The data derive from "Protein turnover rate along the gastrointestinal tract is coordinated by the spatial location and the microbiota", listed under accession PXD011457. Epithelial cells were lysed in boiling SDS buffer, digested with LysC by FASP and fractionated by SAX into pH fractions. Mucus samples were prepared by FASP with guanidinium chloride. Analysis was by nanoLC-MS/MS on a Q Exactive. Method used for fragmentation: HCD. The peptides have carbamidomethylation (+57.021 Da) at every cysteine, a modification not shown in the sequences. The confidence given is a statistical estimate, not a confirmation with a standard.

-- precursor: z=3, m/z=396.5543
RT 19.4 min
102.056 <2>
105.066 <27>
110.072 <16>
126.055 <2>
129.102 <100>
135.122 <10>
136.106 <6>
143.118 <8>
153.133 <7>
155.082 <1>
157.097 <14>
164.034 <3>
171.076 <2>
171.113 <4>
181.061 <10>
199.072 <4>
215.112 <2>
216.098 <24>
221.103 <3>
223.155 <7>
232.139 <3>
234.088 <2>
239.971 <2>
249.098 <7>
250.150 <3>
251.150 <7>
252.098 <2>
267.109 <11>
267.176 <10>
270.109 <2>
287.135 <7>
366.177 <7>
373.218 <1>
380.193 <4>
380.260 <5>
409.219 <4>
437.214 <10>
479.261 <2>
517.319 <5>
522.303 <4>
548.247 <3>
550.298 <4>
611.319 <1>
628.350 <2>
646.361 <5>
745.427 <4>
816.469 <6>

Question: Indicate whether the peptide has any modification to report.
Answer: Yes, this peptide has a heavy SILAC label on K11.

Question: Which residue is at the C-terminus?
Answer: Residue: lysine (K).

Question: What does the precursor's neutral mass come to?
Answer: Evaluating 3 × (m/z − 1.00728) gives 1186.641 Da.

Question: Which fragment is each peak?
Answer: 153.133 (y1+ +K(+6.02)), 267.176 (y2+ +N), 380.260 (y3+ +I), 517.319 (y4+ +H), 646.361 (y5+ +E), 745.427 (y6+ +V), 373.218 (y6++), 816.469 (y7+ +A), 157.097 (b2+ +GV), 135.122 (y1-H2O+), 136.106 (y1-NH3+), 250.150 (y2-NH3+), 628.350 (y5-H2O+), 129.102 (a2+), 143.118 (internal AV-CO), 171.113 (internal AV), 216.098 (internal SQ), 223.155 (internal HI-CO), 249.098 (internal EH-H2O), 251.150 (internal HI), 267.109 (internal EH), 287.135 (internal SQA), 366.177 (internal VEH), 380.193 (internal EHI), 437.214 (internal AVEH), 479.261 (internal VEHI), 102.056 (imm E), 110.072 (imm H)

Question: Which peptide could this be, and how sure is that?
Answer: GVSQAVEHINK(+6.02)
Match confidence: 99%

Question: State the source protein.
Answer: Alpha-enolase (Eno1, P17182), residues 61 to 71 (shared; other genes: 1).

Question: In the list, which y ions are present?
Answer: y1, y2, y3, y4, y5, y6 and y7.

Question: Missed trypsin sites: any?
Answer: No missed sites.